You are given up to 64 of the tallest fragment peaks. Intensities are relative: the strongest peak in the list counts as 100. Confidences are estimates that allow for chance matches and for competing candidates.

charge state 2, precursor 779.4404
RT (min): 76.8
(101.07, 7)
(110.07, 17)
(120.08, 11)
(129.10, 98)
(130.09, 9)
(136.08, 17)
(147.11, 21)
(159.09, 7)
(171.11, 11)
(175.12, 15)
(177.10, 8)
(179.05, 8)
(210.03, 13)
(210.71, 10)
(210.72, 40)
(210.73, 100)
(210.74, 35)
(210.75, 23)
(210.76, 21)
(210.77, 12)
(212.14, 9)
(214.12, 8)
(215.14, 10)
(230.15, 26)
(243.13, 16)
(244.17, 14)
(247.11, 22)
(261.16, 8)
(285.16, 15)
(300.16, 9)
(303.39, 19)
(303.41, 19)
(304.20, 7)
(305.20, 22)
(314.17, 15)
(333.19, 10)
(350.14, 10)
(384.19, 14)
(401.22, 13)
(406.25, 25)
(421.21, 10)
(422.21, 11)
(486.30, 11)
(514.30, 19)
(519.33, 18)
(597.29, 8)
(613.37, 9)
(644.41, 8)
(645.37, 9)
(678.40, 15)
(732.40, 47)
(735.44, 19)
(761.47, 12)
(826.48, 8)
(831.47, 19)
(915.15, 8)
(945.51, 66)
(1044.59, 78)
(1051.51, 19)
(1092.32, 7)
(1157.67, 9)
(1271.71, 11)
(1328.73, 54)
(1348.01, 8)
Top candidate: TKGNIVNVSSVNGIR
Probability: 0.99
Molecular formula: C65H116N22O22
Calculated mass: 1556.8635 Da
Precursor error: +1.8 ppm
Matched intensity: 34%
Bonds covered: 9 of 14
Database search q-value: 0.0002
Measured neutral mass: 1556.866 Da
Peak identities:
ion	m/z
y1	175.12
b2-H2O	212.14
b2	230.15
internal-GNI	285.16
b4-NH3	384.19
b4	401.22
a5	486.30
b5	514.30
b6	613.37
y6	645.37
y7	732.40
b8	826.48
y8	831.47
y9	945.51
y10	1044.59
y11	1157.67
y12	1271.71
y13	1328.73

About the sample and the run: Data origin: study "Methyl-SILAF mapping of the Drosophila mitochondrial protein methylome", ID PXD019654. The origin of the sample is Drosophila melanogaster. The protease here was trypsin. Method used for fragmentation: HCD.